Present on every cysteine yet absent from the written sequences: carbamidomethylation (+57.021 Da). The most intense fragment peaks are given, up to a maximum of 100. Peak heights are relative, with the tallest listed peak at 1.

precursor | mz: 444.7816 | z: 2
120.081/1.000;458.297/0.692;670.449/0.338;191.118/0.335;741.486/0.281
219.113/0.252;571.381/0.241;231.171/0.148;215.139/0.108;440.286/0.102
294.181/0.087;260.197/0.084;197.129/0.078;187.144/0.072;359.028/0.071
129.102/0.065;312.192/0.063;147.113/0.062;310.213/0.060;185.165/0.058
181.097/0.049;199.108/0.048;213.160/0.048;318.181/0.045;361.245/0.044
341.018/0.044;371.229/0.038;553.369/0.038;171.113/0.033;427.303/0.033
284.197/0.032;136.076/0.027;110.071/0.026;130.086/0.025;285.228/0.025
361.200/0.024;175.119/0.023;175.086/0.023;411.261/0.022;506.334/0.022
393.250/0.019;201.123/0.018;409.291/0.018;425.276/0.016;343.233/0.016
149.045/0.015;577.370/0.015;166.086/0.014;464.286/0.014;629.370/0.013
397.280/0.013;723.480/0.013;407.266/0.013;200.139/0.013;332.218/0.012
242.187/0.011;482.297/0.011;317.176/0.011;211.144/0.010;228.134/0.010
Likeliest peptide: FAVLPTIK, probability 99%
Elemental formula: C44H73N9O10
Monoisotopic mass: 887.5480 Da
Share of listed intensity explained: 86%
Backbone bonds with an ion: 7 of 7
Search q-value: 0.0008
Neutral mass: 887.549 Da
Residues the ladder does not order: none
Fragment assignments: 120.081 Imm-F | 129.102 y1-H2O | 130.086 y1-NH3 | 147.113 y1 | 171.113 int(AV) | 181.097 int(PT-H2O) | 185.165 int(VL-CO) | 187.144 int(TI-CO) | 191.118 a2 | 197.129 int(TI-H2O) | 199.108 int(PT) | 211.144 int(LP) | 213.160 int(VL) | 215.139 int(TI) | 219.113 b2 | 242.187 y2-H2O | 260.197 y2 | 284.197 int(AVL) | 294.181 int(LPT-H2O) | 310.213 int(VLP) | 312.192 int(LPT) | 318.181 b3 | 343.233 y3-H2O | 361.245 y3 | 411.261 int(VLPT) | 425.276 int(LPTI) | 440.286 y4-H2O | 458.297 y4 | 553.369 y5-H2O | 571.381 y5 | 629.370 b6 | 670.449 y6 | 723.480 y7-H2O | 741.486 y7

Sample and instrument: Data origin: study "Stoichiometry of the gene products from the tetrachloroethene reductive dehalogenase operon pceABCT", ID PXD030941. Protease used: trypsin. The mass spectrometer used for acquisition was Orbitrap Exploris 480.